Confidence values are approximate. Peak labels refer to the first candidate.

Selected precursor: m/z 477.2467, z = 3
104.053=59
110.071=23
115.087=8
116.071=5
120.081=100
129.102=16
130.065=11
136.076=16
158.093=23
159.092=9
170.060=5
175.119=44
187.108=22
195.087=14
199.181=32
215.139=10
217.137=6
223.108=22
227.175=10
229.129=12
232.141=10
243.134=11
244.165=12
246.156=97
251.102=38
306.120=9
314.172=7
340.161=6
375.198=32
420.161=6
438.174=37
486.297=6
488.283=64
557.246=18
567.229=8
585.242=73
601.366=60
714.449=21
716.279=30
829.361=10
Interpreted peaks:
175.119 y1 +R
246.156 y2 +A
375.198 y3 +E
488.283 y4 +L
601.366 y5 +L
714.449 y6 +I
195.087 b2 +HG
438.174 b4 +EN
585.242 b5 +F
716.279 b6 +M
829.361 b7 +I
158.093 y1-NH3
229.129 y2-NH3
306.120 b3-H2O
420.161 b4-H2O
567.229 b5-H2O
557.246 a5
199.181 internal IL-CO
215.139 internal LE-CO
227.175 internal IL
243.134 internal LE
314.172 internal LEA
104.053 imm. M
110.071 imm. H
120.081 imm. F
Rank 1: HGENFMILLEAR, 99%
Modifications: none; Molecular formula: C63H100N18O18S; Calculated monoisotopic mass: 1428.7184 Da; Mass error: -0.1 ppm; Backbone bonds with an ion: 9 of 11; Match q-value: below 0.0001; Protein: Small ribosomal subunit protein uS4 (rpsD, A0A0B6A8F5); Residues: 82-93; Organism: Priestia megaterium; Precursor neutral mass: 1428.718 Da

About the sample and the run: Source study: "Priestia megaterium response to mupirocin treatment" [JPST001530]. The sample analysed here came from Priestia megaterium NBRC 15308 = ATCC 14581. Sample conditions: strain: NBRC 15308 (ATCC 14581). Cleaved with trypsin. Mass spectrometer used: Q Exactive.